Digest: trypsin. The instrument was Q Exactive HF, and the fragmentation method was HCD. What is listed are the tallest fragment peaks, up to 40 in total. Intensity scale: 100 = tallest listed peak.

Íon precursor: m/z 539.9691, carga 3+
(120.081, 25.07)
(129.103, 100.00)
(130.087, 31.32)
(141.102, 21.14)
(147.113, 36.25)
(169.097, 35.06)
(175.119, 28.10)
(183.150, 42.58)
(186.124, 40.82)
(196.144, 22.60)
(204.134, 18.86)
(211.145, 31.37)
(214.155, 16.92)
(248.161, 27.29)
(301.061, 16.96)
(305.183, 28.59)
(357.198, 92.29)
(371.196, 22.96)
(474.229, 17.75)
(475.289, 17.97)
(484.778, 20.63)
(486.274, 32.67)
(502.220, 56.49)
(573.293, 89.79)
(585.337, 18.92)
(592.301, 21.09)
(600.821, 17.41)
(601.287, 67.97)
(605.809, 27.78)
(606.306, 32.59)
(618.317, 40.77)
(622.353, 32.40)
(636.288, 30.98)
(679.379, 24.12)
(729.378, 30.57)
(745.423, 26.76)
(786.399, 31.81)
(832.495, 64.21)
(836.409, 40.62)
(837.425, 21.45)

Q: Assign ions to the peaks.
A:
- 120.081: immonium F
- 129.103: y1-H2O
- 130.087: y1-NH3
- 147.113: y1
- 248.161: y2
- 475.289: y5
- 486.274: internal-PLFGA
- 502.220: b4
- 573.293: a5
- 585.337: internal-PLFGAV
- 592.301: b10-NH3²⁺
- 600.821: b10²⁺
- 601.287: b5
- 622.353: y6
- 786.399: b6
- 832.495: y8

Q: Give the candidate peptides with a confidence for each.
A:
  RGQC[+57.0215]VK[+57.0215]PLFGAVTK: 90%

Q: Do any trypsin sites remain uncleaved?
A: 1; cleavage was missed after R1.

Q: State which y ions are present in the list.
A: y1, y2, y5, y6 and y8.

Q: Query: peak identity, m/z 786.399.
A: It is b6 at m/z 786.399: the first 6 residues (RGQCVK), charge 1+.